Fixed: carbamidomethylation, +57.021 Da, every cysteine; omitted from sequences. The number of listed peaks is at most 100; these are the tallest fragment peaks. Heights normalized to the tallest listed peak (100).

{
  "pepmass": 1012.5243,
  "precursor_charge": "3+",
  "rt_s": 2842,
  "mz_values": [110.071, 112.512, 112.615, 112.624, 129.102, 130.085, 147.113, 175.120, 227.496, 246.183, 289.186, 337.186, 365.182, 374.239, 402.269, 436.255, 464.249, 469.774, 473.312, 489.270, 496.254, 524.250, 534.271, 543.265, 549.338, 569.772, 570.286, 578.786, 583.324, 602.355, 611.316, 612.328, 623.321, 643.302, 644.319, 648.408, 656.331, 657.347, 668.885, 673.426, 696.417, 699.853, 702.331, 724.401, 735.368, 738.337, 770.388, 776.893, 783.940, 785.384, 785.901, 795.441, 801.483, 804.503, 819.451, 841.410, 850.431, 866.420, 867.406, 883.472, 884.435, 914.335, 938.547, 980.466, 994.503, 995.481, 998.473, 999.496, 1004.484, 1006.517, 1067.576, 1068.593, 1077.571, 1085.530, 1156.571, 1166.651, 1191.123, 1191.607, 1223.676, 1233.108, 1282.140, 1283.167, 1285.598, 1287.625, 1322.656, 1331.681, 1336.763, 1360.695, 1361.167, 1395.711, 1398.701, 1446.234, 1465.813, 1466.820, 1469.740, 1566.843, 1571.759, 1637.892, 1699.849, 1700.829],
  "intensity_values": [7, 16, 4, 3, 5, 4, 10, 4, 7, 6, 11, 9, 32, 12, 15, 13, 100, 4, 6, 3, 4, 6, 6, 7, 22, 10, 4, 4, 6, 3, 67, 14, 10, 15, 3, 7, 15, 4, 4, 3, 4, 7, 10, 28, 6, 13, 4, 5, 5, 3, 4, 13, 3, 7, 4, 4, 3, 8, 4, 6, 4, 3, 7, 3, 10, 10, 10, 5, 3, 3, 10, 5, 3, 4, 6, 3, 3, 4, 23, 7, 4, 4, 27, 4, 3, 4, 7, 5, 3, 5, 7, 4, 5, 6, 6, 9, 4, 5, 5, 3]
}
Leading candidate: RLEAADGGLDSAELATELGVEHQTVVGAVK, 99%
Mods: none | Formula: C129H215N37O47 | Mass error: -2.0 ppm | Share of listed intensity explained: 40% | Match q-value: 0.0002 | From protein: Phenylalanine--tRNA ligase alpha subunit (FARSA, A7MBD4) | Position in protein: 13-42 | Species: Bos taurus | Measured neutral mass: 3034.551 Da
Fragment annotation: immonium H 110.071, y1-H2O 129.102, y1-NH3 130.085, y1 147.113, y2 246.183, y4 374.239, y9²⁺ 469.774, y5 473.312, b11²⁺ 543.265, b12-H2O²⁺ 569.772, b12²⁺ 578.786, b13²⁺ 643.302, b6 656.331, y13²⁺ 668.885, y7 673.426, b14²⁺ 699.853, y14-H2O²⁺ 724.401, b15²⁺ 735.368, b8 770.388, b16-H2O²⁺ 776.893, y15²⁺ 783.940, b16²⁺ 785.901, y8 801.483, y16²⁺ 819.451, b17-H2O²⁺ 841.410, b9-NH3 866.420, b9 883.472, y9 938.547, b10-H2O 980.466, b10 998.473, prec-H2O³⁺ 1006.517, y10 1067.576, b11 1085.530, b12 1156.571, y11 1166.651, y12 1223.676, b25²⁺ 1282.140, b13 1285.598, b26-H2O²⁺ 1322.656, b26²⁺ 1331.681, y13 1336.763, b28²⁺ 1395.711, b14 1398.701, y14 1465.813, y14 M+1 1466.820, b15 1469.740, y15 1566.843, y16 1637.892

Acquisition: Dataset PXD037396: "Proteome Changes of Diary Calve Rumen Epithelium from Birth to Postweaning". The biological source of the sample is Bos taurus. Enzymatic digestion was performed using trypsin. The measurements used Q Exactive HF as the mass spectrometer and HCD for fragmentation.